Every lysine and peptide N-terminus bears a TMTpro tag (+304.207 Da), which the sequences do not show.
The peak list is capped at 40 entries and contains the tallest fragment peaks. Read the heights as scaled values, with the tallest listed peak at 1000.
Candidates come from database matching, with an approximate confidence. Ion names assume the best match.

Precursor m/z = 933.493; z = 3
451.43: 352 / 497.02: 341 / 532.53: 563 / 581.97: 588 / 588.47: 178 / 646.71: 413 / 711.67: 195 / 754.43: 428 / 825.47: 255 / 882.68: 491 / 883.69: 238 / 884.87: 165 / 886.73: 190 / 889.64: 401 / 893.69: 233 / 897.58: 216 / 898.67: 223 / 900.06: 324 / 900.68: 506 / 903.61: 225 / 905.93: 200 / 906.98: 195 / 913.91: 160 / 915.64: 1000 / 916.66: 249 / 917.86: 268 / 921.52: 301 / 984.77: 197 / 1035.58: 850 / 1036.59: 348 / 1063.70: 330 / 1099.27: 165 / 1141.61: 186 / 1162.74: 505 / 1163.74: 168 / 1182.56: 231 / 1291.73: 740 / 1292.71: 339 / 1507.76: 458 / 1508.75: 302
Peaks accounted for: [(497.02, "b7++"), (532.53, "b8++"), (588.47, "b3+"), (754.43, "y7+"), (825.47, "y8+"), (882.68, "b14++"), (893.69, "a6+"), (903.61, "b6-H2O+"), (921.52, "b6+"), (1035.58, "y10+"), (1036.59, "y10+ iso1"), (1063.70, "b8+"), (1162.74, "b9+"), (1163.74, "b9+ iso1"), (1182.56, "y11+"), (1291.73, "b10+"), (1292.71, "b10+ iso1"), (1507.76, "y14+"), (1508.75, "y14+ iso1")]
Possible sequences:
1) IVAFADAAVEPIDFPIAPVYAASM[+15.9949] (prob. 85%)
2) IVAFADAAVEPIDFPIAP[+15.9949]VYAASM (prob. 5%)
Too few site-determining ions to place the modification firmly.
Formula: C125[13C]7H201N25[15N]2O37S; Calculated monoisotopic mass: 2797.4573 Da; Share of listed intensity explained: 53%; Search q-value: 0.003; Protein match: Acetyl-CoA acetyltransferase, mitochondrial (ACAT1, P24752); Neutral mass: 2797.457 Da; Specificity: one end was not made by the enzyme; Order taken from the database: I1-A3, F4-D6, P11-D13, P15-I16, P18-M24

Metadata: The specimen is from Homo sapiens. Experimental condition: strain: HEK293T; material: cultured cells; extract: AHA-labelled newly synthesized proteins, streptavidin enrichment. Peptides were generated by digestion with trypsin. The instrument in this experiment was Orbitrap Fusion Lumos; ions were fragmented by CID. The fragment scans are low resolution (about ±0.5 m/z).